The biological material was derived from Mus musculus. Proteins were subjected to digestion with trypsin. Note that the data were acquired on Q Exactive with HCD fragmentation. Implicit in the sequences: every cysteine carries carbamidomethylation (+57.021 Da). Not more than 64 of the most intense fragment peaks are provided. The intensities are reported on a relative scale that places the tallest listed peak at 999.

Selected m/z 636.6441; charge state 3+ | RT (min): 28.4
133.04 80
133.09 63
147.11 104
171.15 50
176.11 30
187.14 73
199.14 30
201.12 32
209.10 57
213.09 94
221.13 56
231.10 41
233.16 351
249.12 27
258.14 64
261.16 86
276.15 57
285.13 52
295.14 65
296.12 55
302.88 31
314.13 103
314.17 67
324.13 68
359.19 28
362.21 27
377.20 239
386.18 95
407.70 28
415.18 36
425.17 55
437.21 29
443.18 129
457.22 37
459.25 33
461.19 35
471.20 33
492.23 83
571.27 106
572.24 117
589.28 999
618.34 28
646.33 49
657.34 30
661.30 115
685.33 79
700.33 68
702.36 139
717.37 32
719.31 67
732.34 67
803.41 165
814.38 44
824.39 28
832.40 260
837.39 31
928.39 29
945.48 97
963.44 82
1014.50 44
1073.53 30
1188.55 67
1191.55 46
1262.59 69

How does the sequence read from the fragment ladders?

For precursor m/z 636.6441 and charge 3+: neutral mass 1906.910 Da.

y series from the C-terminal end, starting value H2O + H+ (19.018):
y1 147.11: +128.09 = K
y2 276.15: +129.04 = E
y3 377.20: +101.05 = T
y4 492.23: +115.03 = D
y5 589.28: +97.05 = P
y6 702.36: +113.08 = L/I
y7 803.41: +101.05 = T
y8 963.44: +160.03 = C(+57.02)
y10 1191.55: +228.11 = a gap consistent with D + L/I, or E + V, or M + P
y11 1262.59: +71.04 = A
Gap from the last y ion to MH+: 645.33 = an open gap

We read the b series from the N-terminus, starting from a proton (1.007):
b2 261.16: +260.15 = a gap consistent with F + L/I
b3 362.21: +101.05 = T
b5 646.33: +284.12 = a gap consistent with F + H
b6 717.37: +71.04 = A
b7 832.40: +115.03 = D
b8 945.48: +113.08 = L/I

From these steps alone: <gap 260.15>T<gap 284.12>ADLCTLPDTEK. Leu and Ile weigh the same, so both are written L.

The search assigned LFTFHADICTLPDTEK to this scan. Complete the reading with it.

260.15 = LF (calculated 260.152)
284.12 = FH (calculated 284.127)
The whole peptide comes to 1906.914 Da, against 1906.910 measured.

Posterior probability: 99%
Peaks accounted for: imm. C(cam) (133.04), y1 (147.11), internal HA (209.10), internal PD (213.09), internal FT-CO (221.13), internal TE (231.10), a2 (233.16), internal FT (249.12), y2-H2O (258.14), b2 (261.16), y2 (276.15), internal FH (285.13), y5²⁺ (295.14), internal PDT-H2O (296.12), internal PDT (314.13), internal HAD (324.13), b6²⁺ (359.19), b3 (362.21), y3 (377.20), internal TFH (386.18), b7-H2O²⁺ (407.70), internal HADI (437.21), internal PDTE (443.18), internal TFHA (457.22), internal FHAD (471.20), y4 (492.23), y5-H2O (571.27), y5 (589.28), a5 (618.34), b5 (646.33), y12²⁺ (700.33), y6 (702.36), b6 (717.37), y7 (803.41), b7-H2O (814.38), y14²⁺ (824.39), b7 (832.40), b8 (945.48), y8 (963.44), b10-H2O (1188.55), y10 (1191.55), y11 (1262.59)